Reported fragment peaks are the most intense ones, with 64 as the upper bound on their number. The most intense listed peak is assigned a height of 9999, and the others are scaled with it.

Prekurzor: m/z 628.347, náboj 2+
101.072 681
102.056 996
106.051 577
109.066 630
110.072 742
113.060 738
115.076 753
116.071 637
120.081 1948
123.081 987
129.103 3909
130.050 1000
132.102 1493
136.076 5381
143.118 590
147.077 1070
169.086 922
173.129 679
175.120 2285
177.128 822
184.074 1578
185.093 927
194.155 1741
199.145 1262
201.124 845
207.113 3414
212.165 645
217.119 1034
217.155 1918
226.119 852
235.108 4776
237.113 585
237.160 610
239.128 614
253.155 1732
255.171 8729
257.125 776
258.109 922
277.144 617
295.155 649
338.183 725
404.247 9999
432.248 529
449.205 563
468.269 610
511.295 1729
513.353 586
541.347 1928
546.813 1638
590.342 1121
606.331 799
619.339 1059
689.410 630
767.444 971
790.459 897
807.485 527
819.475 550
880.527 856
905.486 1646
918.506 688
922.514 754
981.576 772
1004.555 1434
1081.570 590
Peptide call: YAVDTVLRYR
Chance of being right: 99%
Modifications: none
Chemical formula: C57H90N16O16
Calculated mass: 1254.6721 Da
Share of listed intensity explained: 45%
Cleavages seen: 6 of 9
Protein: Brevican core protein (Bcan, Q61361)
Protein positions: 810-819
Organism: Mus musculus
Residues whose order the peaks leave open: T5-R8
Fragment annotation: 136.076 imm. Y | 173.129 TV-CO internal | 175.120 y1 | 201.124 TV internal | 207.113 a2 | 235.108 b2 | 338.183 y2 | 404.247 y6++ | 449.205 b4 | 511.295 y8++ | 546.813 y9++ | 590.342 y4-NH3 | 619.339 p-H2O++ | 689.410 y5-NH3 | 790.459 y6-NH3 | 807.485 y6 | 905.486 y7-NH3 | 918.506 b8 | 922.514 y7 | 1004.555 y8-NH3 | 1081.570 b9

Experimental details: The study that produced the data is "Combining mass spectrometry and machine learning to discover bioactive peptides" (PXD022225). The sample was sourced from Mus musculus. Recorded for this sample: material: brain; strain: C57BL/KS; genotype: Lepr db/+; health: lean control; time: age 15 weeks. Enzyme: none (no digestion step). Fragmentation by HCD.